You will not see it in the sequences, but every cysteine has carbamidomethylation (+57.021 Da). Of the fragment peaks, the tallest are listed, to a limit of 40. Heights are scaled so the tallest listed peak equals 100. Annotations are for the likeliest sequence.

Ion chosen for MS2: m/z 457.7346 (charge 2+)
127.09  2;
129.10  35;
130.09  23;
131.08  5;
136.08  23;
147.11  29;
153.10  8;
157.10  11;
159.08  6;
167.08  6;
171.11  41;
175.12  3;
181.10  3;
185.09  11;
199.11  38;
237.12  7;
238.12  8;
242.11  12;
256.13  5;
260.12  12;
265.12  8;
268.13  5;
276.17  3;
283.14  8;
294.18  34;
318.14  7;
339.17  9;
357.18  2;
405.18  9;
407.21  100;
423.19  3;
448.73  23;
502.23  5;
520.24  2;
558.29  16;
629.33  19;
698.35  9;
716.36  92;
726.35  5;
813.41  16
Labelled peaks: y1 at 147.11, y2 at 294.18, y4 at 558.29, y5 at 629.33, y6 at 716.36, y7 at 813.41, y7++ at 407.21, b2 at 199.11, b4 at 357.18, y1-H2O at 129.10, y1-NH3 at 130.09, y2-H2O at 276.17, y6-H2O at 698.35, b2-H2O at 181.10, b3-H2O at 268.13, b4-H2O at 339.17, a2 at 171.11, parent-H2O++ at 448.73, internal-SA-CO at 131.08, internal-PS-CO at 157.10, internal-SA at 159.08, internal-PS-H2O at 167.08, internal-PS at 185.09, internal-TY-CO at 237.12, internal-PSA-H2O at 238.12, internal-SAT-H2O at 242.11, internal-PSA at 256.13, internal-SAT at 260.12, internal-TY at 265.12, internal-SATY at 423.19, internal-PSATY at 520.24, immonium Y at 136.08
Ranked matches:
  TPSATYFK 0.99
Chemical formula: C43H63N9O13
Intensity explained: 93%
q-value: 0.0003
Organism: Dictyostelium discoideum

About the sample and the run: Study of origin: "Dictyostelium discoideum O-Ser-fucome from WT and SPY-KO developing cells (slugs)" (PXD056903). The sample was prepared from Dictyostelium discoideum. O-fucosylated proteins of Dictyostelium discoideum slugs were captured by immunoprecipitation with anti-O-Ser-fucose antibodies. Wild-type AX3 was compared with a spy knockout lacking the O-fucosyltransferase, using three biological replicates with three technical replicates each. Protein cleavage by trypsin. Acquisition: HCD on Q Exactive Plus.